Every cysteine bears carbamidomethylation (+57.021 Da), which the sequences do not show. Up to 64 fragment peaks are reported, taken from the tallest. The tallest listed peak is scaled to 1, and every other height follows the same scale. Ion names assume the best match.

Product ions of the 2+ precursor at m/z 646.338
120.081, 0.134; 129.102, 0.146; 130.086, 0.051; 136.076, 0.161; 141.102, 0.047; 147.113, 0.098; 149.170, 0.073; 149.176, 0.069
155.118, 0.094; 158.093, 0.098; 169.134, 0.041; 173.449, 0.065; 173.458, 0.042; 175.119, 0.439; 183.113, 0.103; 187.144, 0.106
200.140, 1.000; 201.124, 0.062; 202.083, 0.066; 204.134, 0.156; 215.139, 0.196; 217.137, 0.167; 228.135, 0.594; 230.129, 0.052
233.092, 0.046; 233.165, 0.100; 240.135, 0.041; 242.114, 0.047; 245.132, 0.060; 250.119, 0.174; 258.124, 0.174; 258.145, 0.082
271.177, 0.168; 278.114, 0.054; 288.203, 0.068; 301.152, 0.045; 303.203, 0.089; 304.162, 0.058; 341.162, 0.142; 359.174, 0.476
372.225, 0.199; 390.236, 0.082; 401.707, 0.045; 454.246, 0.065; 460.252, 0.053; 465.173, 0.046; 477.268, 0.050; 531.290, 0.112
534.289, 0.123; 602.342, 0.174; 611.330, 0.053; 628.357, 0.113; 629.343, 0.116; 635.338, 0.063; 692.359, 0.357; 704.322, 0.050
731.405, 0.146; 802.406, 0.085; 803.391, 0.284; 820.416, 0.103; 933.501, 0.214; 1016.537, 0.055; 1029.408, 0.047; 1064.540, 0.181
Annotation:
y1: 147.113
y2: 204.134
y3: 303.203
y4: 390.236
y5: 477.268
y6: 534.289
y7: 635.338
y8: 692.359
y9: 820.416
y10: 933.501
y11: 1064.540
b2: 228.135
b3: 359.174
y1-H2O: 129.102
y1-NH3: 130.086
y4-H2O: 372.225
y9-H2O: 802.406
y9-NH3: 803.391
y9-H2O++: 401.707
b3-H2O: 341.162
b4-H2O: 454.246
a2: 200.140
internal-IM-CO: 217.137
internal-IM: 245.132
Candidates:
1) NIMIQGTGSSVGK 99%
PTMs: none
Chemical formula: C53H94N16O19S
Calculated monoisotopic mass: 1290.6602 Da
Intensity explained: 56%
Backbone bonds with an ion: 11 of 12
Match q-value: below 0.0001
Neutral mass: 1290.661 Da

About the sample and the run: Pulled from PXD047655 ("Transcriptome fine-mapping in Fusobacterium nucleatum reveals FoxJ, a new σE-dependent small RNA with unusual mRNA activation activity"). The biological source of the sample is Fusobacterium nucleatum subsp. nucleatum ATCC 23726. Sample conditions: strain: ATCC 23726; material: cells; genome: NZ_CP028109.1. The digesting enzyme was trypsin. Fragment spectra were generated by HCD and measured on Orbitrap Fusion.